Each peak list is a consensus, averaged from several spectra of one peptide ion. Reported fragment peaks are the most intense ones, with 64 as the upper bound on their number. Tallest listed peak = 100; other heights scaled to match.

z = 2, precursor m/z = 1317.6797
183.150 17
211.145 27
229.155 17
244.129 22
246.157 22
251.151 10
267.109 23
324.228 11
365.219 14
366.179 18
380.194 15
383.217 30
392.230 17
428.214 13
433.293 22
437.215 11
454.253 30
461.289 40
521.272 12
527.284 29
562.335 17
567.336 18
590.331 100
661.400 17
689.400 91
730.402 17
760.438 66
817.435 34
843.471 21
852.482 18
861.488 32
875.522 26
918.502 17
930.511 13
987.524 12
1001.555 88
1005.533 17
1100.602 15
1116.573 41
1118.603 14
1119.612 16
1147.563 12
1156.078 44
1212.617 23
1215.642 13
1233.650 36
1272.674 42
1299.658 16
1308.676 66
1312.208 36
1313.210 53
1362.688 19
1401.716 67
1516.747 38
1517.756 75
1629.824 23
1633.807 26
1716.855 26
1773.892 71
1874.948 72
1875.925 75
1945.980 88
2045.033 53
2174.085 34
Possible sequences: {"PLLHEVATGSLDEGVDALSYLAHAR": "very likely, 95%"}
Modifications: none; Formula: C116H184N32O38; Calculated mass: 2633.3449 Da; Bonds covered: 22 of 24; Organism: Escherichia coli
Matched peaks:
246.157  y2+
383.217  y3+
454.253  y4+
567.336  y5+
730.402  y6+
817.435  y7+
930.511  y8+
1001.555  y9+
1116.573  y10+
1215.642  y11+
1272.674  y12+
1401.716  y13+
1516.747  y14+
1629.824  y15+
1716.855  y16+
1773.892  y17+
1874.948  y18+
1945.980  y19+
2045.033  y20+
2174.085  y21+
1156.078  y22++
1212.617  y23++
211.145  b2+
324.228  b3+
461.289  b4+
590.331  b5+
689.400  b6+
760.438  b7+
861.488  b8+
918.502  b9+
1005.533  b10+
1233.650  b12+
1362.688  b13+
1633.807  b16+
1147.563  y22-NH3++
843.471  b8-H2O+
987.524  b10-H2O+
1100.602  b11-H2O+
183.150  a2+
433.293  a4+
562.335  a5+
661.400  a6+
1308.676  precursor-H2O++
251.151  int(LH)
267.109  int(HE)
366.179  int(HEV)
380.194  int(LHE)
437.215  int(HEVA)
1875.925  y18+ 13C

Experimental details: Sample: Escherichia coli. Fragmentation used: HCD.